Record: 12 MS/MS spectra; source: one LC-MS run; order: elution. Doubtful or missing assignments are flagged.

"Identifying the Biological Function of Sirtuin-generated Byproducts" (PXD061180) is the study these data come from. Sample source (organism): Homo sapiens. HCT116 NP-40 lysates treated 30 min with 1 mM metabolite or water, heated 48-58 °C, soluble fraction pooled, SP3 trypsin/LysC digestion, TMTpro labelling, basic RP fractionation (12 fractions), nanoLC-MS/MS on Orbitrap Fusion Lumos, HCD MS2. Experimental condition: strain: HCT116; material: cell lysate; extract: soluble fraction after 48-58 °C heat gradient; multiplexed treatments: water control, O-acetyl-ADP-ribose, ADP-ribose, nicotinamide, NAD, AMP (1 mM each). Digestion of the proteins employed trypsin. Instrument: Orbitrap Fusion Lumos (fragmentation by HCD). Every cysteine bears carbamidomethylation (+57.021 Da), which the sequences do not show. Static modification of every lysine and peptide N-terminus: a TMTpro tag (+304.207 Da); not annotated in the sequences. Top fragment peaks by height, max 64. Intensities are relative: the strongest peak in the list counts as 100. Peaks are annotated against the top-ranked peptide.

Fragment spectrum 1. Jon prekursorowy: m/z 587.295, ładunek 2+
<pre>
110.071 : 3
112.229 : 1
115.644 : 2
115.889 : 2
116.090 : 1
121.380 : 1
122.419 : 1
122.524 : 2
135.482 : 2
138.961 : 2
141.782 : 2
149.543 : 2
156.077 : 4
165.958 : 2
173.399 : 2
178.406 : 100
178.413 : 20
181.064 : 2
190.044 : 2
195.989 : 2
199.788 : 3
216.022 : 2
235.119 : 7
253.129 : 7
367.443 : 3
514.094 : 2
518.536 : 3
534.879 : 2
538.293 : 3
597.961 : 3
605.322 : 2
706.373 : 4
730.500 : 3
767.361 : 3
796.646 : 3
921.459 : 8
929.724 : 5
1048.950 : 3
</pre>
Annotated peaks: 156.08 y1 | 253.13 y2 | 605.32 b4 | 706.37 b5 | 921.46 b7 | 235.12 y2-18 | 110.07 immonium H
Peptide matches:
#1 GEGGTTNPH, probability 75%
#2 something else, probability 25%
Precursor neutral mass: 1172.575 Da

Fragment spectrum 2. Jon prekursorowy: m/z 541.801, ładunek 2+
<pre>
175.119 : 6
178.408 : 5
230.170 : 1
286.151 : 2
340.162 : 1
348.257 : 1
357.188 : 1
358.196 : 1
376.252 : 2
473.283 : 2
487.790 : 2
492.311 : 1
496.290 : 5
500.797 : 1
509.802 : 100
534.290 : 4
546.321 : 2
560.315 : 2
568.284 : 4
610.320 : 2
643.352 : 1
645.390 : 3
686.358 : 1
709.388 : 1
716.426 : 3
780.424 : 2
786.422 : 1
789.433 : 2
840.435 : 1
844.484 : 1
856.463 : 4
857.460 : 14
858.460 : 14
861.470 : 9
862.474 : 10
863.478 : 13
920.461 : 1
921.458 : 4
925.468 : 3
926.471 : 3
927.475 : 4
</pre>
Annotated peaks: 175.12 y1 | 473.28 y4 | 560.32 y5 | 376.25 b1 | 610.32 b3 | 709.39 b4 | 780.42 b5 | 286.15 y2-17 | 357.19 y3-17 | 643.35 y6-64 | 546.32 b3-64 | 645.39 b4-64 | 716.43 b5-64 | 844.48 b6-64 | 348.26 a1 | 509.80 precursor-64(2+)
Peptide matches:
#1 AM(+15.99)SVAQR, probability 90%
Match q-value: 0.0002
Precursor neutral mass: 1081.587 Da
Stretches of unproven order: none

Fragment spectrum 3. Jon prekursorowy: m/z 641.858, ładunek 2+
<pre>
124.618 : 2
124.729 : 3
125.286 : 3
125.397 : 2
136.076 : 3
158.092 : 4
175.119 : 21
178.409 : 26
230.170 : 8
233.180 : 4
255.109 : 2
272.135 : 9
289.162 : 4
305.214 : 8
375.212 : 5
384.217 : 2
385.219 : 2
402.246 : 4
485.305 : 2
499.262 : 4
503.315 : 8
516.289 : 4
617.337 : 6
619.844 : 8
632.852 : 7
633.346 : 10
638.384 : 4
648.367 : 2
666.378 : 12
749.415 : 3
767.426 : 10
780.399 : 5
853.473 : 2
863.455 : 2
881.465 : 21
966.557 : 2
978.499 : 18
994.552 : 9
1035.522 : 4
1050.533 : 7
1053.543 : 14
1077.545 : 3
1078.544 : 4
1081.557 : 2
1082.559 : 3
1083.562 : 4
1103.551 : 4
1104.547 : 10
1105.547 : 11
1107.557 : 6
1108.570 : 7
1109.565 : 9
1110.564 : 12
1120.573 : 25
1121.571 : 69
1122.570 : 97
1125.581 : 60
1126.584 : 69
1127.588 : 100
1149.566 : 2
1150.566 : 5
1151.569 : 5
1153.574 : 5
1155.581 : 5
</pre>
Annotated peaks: 175.12 y1 | 289.16 y2 | 402.25 y3 | 516.29 y4 | 617.34 y5 | 780.40 y6 | 503.32 b2 | 666.38 b3 | 767.43 b4 | 881.47 b5 | 994.55 b6 | 158.09 y1-17 | 272.14 y2-17 | 385.22 y3-17 | 499.26 y4-17 | 485.31 b2-18 | 648.37 b3-18 | 749.42 b4-18 | 863.46 b5-18 | 638.38 a3 | 853.47 a5 | 966.56 a6 | 632.85 precursor-18(2+) | 633.35 precursor-17(2+) | 136.08 immonium Y | 305.21 whole tag
Peptide matches:
#1 PTYTNLNR, probability 99%
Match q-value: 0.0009
Precursor neutral mass: 1281.701 Da
Stretches of unproven order: P1-T2

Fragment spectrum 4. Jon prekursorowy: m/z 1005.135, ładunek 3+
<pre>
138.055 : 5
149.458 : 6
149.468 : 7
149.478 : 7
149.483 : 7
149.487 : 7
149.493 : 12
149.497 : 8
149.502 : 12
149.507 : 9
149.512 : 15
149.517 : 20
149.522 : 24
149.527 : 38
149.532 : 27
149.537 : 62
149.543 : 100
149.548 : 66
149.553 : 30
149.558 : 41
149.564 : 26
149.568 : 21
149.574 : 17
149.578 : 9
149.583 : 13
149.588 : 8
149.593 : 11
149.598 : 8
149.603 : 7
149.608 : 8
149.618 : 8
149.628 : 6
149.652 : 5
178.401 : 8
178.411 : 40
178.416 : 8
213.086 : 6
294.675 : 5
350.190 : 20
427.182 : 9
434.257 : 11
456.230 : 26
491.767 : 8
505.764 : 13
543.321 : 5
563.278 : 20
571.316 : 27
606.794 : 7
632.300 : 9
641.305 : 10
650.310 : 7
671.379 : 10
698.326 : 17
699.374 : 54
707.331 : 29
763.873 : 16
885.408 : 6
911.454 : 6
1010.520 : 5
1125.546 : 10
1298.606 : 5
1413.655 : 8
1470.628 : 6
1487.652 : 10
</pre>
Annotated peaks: 1487.65 y13 | 434.26 b1 | 571.32 b2 | 699.37 b3 | 350.19 b3(2+) | 911.45 b5 | 456.23 b5(2+) | 1010.52 b6 | 505.76 b6(2+) | 1125.55 b7 | 563.28 b7(2+) | 606.79 b8(2+) | 650.31 b9(2+) | 1413.66 b10 | 707.33 b10(2+) | 763.87 b11(2+) | 1470.63 y13-17 | 641.31 b9-18(2+) | 698.33 b10-18(2+) | 885.41 b13-18(2+) | 543.32 a2 | 671.38 a3 | 427.18 int(PDVD)
Peptide matches:
#1 EHQPDVDSSNICTVQTHVENQSAN, probability 90%
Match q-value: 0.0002
Precursor neutral mass: 3012.383 Da
Stretches of unproven order: P4-D5, C12-N24

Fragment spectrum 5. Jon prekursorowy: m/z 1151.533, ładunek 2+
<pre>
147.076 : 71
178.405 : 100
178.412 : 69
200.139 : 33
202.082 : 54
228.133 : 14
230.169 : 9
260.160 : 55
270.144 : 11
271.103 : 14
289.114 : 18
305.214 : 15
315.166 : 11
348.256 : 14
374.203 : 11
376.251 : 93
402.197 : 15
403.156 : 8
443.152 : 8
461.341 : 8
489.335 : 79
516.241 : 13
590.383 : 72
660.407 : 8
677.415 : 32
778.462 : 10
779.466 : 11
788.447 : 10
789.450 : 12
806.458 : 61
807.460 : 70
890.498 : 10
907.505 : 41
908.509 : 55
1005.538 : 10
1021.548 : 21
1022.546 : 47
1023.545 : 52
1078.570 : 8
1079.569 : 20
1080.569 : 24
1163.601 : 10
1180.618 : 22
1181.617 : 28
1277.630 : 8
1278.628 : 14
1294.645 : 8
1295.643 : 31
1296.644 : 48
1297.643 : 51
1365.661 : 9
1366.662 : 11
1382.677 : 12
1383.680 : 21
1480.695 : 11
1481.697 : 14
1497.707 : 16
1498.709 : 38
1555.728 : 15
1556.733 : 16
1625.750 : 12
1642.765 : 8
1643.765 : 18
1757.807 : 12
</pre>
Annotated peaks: 147.08 y1 | 260.16 y2 | 374.20 y3 | 376.25 b1 | 489.34 b2 | 590.38 b3 | 677.42 b4 | 806.46 b5 | 907.51 b6 | 788.45 b5-18 | 1277.63 b10-18 | 348.26 a1 | 461.34 a2 | 778.46 a5 | 200.14 int(NI-28) | 202.08 int(SN) | 228.13 int(NI) | 271.10 int(SNS-18) | 289.11 int(SNS) | 315.17 int(SNI) | 402.20 int(SSNI) | 403.16 int(NSSN) | 305.21 whole tag
Peptide matches:
#1 ALTSETN(+0.98)GTDSNGSNSSNIQ, probability 70%
#2 ALTSETNGTDSN(+0.98)GSNSSNIQ, probability 15%
#3 something else, probability 15%
These differ only in where the modification sits.
Precursor neutral mass: 2301.051 Da

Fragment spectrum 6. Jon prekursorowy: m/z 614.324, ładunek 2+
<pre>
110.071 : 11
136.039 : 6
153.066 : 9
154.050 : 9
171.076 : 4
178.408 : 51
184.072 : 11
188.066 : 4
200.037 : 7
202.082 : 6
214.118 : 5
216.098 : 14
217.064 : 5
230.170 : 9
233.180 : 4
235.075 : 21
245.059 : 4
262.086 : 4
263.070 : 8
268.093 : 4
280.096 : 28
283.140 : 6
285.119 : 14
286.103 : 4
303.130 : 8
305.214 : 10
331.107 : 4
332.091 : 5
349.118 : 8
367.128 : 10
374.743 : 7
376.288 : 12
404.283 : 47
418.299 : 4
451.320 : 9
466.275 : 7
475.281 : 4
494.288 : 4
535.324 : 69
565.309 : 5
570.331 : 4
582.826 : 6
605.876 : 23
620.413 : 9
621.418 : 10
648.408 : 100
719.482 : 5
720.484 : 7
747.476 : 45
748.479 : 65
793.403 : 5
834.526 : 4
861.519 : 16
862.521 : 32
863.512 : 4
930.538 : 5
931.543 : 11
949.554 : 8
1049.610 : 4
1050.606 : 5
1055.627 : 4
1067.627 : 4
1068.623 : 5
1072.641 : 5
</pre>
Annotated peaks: 280.10 y2 | 367.13 y3 | 404.28 b1 | 535.32 b2 | 648.41 b3 | 747.48 b4 | 861.52 b5 | 216.10 y2-64 | 262.09 y2-18 | 263.07 y2-17 | 303.13 y3-64 | 349.12 y3-18 | 930.54 b6-18 | 376.29 a1 | 620.41 a3 | 719.48 a4 | 184.07 int(NS-18) | 202.08 int(NS) | 214.12 int(VN) | 217.06 int(SM(+15.99)-18) | 235.08 int(SM(+15.99)) | 305.21 whole tag
Peptide matches:
#1 VMLVNSM(+15.99)N, probability 99%
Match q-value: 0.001
Precursor neutral mass: 1226.633 Da
Stretches of unproven order: M7-N8

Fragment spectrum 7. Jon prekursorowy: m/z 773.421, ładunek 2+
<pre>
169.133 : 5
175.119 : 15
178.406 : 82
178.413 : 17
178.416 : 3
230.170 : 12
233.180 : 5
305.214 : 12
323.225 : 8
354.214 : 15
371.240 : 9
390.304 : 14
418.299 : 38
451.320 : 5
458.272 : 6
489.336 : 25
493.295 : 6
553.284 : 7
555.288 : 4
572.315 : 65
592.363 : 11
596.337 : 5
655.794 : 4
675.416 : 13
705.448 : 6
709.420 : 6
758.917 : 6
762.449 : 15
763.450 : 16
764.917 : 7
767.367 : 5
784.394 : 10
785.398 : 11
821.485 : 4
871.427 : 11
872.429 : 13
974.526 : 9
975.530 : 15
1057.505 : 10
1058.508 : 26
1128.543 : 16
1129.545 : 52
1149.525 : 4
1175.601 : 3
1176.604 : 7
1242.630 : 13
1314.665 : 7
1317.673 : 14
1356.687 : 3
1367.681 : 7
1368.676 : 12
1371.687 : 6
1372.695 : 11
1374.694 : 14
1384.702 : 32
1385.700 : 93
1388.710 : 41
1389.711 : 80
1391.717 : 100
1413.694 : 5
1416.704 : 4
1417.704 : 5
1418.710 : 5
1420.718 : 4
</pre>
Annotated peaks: 175.12 y1 | 371.24 y3 | 458.27 y4 | 572.32 y5 | 784.39 y7 | 871.43 y8 | 1057.51 y9 | 1128.54 y10 | 418.30 b1 | 489.34 b2 | 675.42 b3 | 762.45 b4 | 974.53 b6 | 1175.60 b8 | 354.21 y3-17 | 555.29 y5-17 | 767.37 y7-17 | 390.30 a1 | 305.21 whole tag
Peptide matches:
#1 LAWSPDNSPVR, probability 99%
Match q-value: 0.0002
Precursor neutral mass: 1544.827 Da
Stretches of unproven order: P5-D6, P9-V10

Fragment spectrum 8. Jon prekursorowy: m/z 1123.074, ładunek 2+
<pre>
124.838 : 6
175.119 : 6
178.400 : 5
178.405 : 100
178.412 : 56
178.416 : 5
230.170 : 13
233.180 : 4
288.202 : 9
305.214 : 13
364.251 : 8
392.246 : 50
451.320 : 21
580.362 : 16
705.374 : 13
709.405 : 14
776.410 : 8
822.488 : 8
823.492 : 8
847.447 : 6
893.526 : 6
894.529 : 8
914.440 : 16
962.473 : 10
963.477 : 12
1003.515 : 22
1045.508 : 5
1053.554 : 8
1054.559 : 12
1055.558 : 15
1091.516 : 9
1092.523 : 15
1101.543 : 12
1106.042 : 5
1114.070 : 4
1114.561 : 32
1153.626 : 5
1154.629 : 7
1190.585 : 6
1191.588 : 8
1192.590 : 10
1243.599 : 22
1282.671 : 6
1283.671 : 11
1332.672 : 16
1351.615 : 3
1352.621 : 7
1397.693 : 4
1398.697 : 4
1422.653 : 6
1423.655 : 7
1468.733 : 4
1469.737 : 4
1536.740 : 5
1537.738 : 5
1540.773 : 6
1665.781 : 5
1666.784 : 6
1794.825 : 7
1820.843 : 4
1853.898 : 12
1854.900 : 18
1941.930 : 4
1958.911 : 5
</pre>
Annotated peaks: 451.32 y1 | 580.36 y2 | 709.41 y3 | 822.49 y4 | 893.53 y5 | 1053.55 y6 | 392.25 b1 | 705.37 b4 | 776.41 b5 | 847.45 b6 | 962.47 b7 | 1091.52 b8 | 1190.59 b9 | 364.25 a1 | 305.21 whole tag | 823.49 y4 iso1 | 894.53 y5 iso1 | 963.48 b7 iso1 | 1054.56 y6 iso1 | 1055.56 y6 iso2 | 1092.52 b8 iso1 | 1191.59 b9 iso1 | 1192.59 b9 iso2
Peptide matches:
#1 SPSEAADEVCALEEK selected as M+2, probability 99%
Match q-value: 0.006
Precursor neutral mass: 2244.133 Da (M+2 peak)
Stretches of unproven order: P2-E4

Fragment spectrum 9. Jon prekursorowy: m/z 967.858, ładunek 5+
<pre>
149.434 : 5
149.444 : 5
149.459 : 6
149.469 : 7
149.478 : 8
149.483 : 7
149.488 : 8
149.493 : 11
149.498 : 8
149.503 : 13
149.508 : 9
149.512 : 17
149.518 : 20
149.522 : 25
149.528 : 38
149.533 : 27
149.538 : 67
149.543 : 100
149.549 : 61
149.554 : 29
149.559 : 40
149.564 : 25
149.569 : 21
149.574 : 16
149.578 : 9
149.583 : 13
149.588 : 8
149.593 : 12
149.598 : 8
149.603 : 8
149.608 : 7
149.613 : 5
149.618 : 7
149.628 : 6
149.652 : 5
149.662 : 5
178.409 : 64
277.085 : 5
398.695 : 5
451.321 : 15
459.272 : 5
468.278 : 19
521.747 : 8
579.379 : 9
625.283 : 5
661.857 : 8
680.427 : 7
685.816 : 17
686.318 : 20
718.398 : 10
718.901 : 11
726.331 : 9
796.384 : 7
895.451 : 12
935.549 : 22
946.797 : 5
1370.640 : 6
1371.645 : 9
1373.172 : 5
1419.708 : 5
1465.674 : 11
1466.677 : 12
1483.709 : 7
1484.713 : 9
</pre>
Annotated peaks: 451.32 y1 | 579.38 y2 | 680.43 y3 | 935.55 y6 | 468.28 y6(2+) | 1371.65 y24(2+) | 796.38 b4 | 895.45 b5 | 459.27 y6-18(2+)
Peptide matches:
#1 SQEM(+15.99)VMEQ(+0.98)AIPPDSVETPTDSETDGSTPVADFDAPGTTQK selected as M+1, probability 50%
#2 SQEM(+15.99)VMEQAIPPDSVETPTDSETDGSTPVADFDAPGTTQK selected as M+2, probability 10%
#3 something else, probability 40%
A deamidated peptide is hard to tell from a heavier isotope of the unmodified one.
Precursor neutral mass: 4834.254 Da (M+1 peak)

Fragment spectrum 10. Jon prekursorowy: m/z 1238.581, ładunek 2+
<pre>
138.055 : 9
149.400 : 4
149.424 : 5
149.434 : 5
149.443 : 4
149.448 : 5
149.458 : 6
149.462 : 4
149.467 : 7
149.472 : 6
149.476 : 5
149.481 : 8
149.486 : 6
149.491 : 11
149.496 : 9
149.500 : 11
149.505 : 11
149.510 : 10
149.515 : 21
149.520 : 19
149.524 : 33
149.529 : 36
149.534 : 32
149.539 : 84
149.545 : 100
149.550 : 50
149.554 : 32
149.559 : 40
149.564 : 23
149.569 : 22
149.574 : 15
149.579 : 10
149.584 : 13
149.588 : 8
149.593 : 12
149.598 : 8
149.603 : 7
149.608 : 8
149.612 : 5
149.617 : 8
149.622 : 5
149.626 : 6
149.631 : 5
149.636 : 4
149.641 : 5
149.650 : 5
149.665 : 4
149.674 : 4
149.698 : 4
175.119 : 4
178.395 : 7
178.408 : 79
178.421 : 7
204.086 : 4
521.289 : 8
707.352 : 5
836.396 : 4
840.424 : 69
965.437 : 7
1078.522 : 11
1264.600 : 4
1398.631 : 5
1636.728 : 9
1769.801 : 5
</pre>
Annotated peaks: 175.12 y1 | 840.42 y6 | 1398.63 y10 | 1769.80 y13 | 521.29 b2 | 707.35 b4 | 836.40 b5 | 965.44 b6 | 1078.52 b7 | 1264.60 b8 | 1636.73 b11
Peptide matches:
#1 TDADEELWQEDPYEYIR, probability 80%
#2 something else, probability 20%
Precursor neutral mass: 2475.147 Da

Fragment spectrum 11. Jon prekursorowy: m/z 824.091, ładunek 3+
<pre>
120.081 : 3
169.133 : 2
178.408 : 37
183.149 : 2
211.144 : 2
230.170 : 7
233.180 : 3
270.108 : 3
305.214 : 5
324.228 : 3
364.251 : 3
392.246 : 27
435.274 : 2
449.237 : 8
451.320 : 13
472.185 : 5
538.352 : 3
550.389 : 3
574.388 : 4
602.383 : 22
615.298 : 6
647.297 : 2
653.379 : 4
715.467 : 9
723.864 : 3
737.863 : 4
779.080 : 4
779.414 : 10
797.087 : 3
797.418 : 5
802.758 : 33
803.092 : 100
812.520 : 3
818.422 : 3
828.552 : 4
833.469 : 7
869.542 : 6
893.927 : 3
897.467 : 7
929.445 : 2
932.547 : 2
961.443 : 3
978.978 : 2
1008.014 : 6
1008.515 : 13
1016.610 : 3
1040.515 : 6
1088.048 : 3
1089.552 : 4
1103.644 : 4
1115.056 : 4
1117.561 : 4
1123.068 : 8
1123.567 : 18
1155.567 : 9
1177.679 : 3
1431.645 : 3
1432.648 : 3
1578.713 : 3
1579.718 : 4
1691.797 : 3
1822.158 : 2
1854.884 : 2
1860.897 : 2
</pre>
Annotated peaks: 451.32 y1 | 550.39 y2 | 647.30 y8(2+) | 392.25 b1 | 602.38 b3 | 715.47 b4 | 828.55 b5 | 1177.68 b8 | 932.55 y6-64 | 615.30 y8-64(2+) | 1431.65 y10-64 | 1578.71 y11-64 | 1691.80 y12-64 | 364.25 a1 | 574.39 a3 | 802.76 precursor-64(3+) | 818.42 precursor-17(3+) | 120.08 immonium F | 305.21 whole tag | 1432.65 y10-64 iso1 | 1579.72 y11-64 iso1
Peptide matches:
#1 SPLIIFSDCDM(+15.99)NNAVK plus a sodium ion in place of a proton (+21.982 Da), site not determined, probability 40%
#2 something else, probability 60%
Precursor neutral mass: 2469.251 Da

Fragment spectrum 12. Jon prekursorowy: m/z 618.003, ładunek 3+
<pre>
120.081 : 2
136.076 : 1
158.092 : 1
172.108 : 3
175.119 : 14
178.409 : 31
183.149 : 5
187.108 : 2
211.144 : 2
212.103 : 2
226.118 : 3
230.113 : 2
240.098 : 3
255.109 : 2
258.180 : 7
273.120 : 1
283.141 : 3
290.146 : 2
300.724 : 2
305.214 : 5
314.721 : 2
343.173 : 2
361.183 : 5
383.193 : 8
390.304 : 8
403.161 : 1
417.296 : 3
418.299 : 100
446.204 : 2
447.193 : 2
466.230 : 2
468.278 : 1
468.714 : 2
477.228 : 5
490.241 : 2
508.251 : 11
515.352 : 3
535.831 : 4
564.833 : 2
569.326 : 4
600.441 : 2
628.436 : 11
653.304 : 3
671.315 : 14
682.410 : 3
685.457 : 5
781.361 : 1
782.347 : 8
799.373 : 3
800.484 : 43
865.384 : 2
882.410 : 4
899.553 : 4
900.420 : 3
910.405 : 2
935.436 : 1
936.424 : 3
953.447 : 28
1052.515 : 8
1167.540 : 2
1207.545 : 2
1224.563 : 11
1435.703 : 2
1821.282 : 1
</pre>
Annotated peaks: none made
Peptide matches: no peptide assigned
Precursor neutral mass: 1850.987 Da